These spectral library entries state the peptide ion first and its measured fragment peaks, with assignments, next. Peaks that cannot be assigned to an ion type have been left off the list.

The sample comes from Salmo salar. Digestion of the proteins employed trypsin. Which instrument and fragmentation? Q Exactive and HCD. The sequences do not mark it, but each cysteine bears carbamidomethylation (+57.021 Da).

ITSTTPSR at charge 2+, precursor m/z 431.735
175.119,28.2 "y1"
187.144,71.2 "a2"
197.128,13.2 "b2-H2O"
215.139,43.0 "b2"
262.151,5.7 "y2"
342.176,22.6 "y3-NH3"
359.204,30.0 "y3"
460.249,8.1 "y4"
561.299,19.0 "y5"
648.331,100.0 "y6"
731.367,5.6 "y7-H2O"
749.378,53.0 "y7"
Probability: 99%

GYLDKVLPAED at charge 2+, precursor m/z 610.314
102.055,25.8 "imm. E"
116.034,5.1 "y1-H2O"
134.045,35.6 "y1"
136.076,48.3 "imm. Y"
141.102,23.3 "PA-CO internal"
169.097,55.1 "PA internal"
185.164,4.9 "VL-CO internal"
193.097,100.0 "a2"
201.087,12.0 "AE internal"
213.160,5.1 "VL internal"
221.093,28.9 "b2"
244.129,6.7 "DK internal"
245.076,83.5 "y2-H2O"
263.086,20.8 "y2"
298.139,35.5 "PAE internal"
334.126,8.9 "y3"
334.175,9.5 "b3"
357.212,9.6 "LDK internal"
431.177,50.0 "y4"
449.199,6.0 "b4"
456.283,21.5 "LDKV internal"
544.258,10.9 "y5"
577.302,5.8 "b5"
658.351,12.9 "b6-H2O"
676.370,23.1 "b6"
761.452,6.4 "a7"
771.438,6.0 "y7"
789.451,28.6 "b7"
957.528,6.7 "b9"
Probability: 99%

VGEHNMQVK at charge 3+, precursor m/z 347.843
101.072,8.8 "imm. Q"
110.072,82.9 "imm. H"
129.102,86.7 "a2"
130.086,57.6 "y1-NH3"
147.113,73.1 "y1"
159.076,25.5 "GE-CO internal"
187.072,8.7 "GE internal"
232.110,6.7 "MQ-CO internal"
246.181,23.5 "y2"
249.098,8.8 "EH-H2O internal"
252.109,13.4 "HN internal"
260.106,8.9 "MQ internal"
267.107,6.4 "EH internal"
306.120,20.1 "GEH-H2O internal"
324.130,20.9 "GEH internal"
357.213,8.4 "y3-NH3"
370.181,8.1 "y6-NH3 2+"
374.150,11.6 "NMQ internal"
378.695,100.0 "y6 2+"
434.210,10.5 "y7-H2O 2+"
438.173,13.6 "GEHN internal"
463.213,9.7 "y8-NH3 2+"
471.727,59.7 "y8 2+"
505.282,12.8 "y4"
511.210,10.5 "HNMQ internal"
619.323,35.5 "y5"
756.384,11.2 "y6"
Probability: 99%

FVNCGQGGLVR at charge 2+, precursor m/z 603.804
120.081,100.0 "imm. F"
175.119,27.7 "y1"
219.149,64.6 "a2"
247.143,25.4 "b2"
275.081,6.8 "NC internal"
444.288,7.5 "y4"
501.310,19.7 "y5"
686.396,28.4 "y7"
846.417,17.3 "y8"
943.434,10.4 "y9-NH3"
960.467,34.4 "y9"
Probability: 99%